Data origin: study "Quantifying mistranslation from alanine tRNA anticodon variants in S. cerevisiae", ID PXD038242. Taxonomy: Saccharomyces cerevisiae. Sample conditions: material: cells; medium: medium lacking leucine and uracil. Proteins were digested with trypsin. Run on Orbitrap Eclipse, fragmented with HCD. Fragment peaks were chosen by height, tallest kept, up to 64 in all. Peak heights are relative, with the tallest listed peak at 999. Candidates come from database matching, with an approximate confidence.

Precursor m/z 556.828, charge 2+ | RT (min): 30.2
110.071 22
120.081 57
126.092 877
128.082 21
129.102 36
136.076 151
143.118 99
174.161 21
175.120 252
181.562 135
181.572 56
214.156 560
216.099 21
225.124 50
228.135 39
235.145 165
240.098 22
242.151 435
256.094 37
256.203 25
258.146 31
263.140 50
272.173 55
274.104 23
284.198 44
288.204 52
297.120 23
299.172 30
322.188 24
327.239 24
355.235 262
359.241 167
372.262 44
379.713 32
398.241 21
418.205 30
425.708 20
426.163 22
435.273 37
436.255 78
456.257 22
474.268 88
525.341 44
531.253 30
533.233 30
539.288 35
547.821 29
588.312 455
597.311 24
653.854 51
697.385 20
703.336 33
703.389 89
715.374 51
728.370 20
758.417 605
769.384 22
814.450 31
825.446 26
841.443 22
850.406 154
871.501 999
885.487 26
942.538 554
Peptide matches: {"K[+42.0106]ALK[+42.0106]NDAIR": "probable, 90%"}
Modifications: acetylation on K1 and acetylation on K4 | Calculated mass: 1111.6350 Da | Intensity explained: 76% | Cleavages seen: 8 of 8 | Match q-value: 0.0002 | Protein's organism: Saccharomyces cerevisiae | Measured neutral mass: 1111.641 Da | Order taken from the database: none
What each peak is: 871.501 (y7), 126.092 (imm. K(ac)-NH3), 758.417 (y6), 214.156 (a2), 942.538 (y8), 588.312 (y5), 242.151 (b2), 355.235 (b3), 175.120 (y1), 359.241 (y3), 143.118 (a1), 474.268 (y4), 436.255 (y7(2+)), 288.204 (y2), 225.124 (b2-NH3), 525.341 (b4), 284.198 (internal LK[+42.0106]), 379.713 (y6(2+)), 547.821 (precursor-H2O(2+)), 825.446 (b7), 256.203 (internal LK[+42.0106]-CO), 327.239 (a3), 456.257 (y4-H2O), 398.241 (internal LK[+42.0106]N)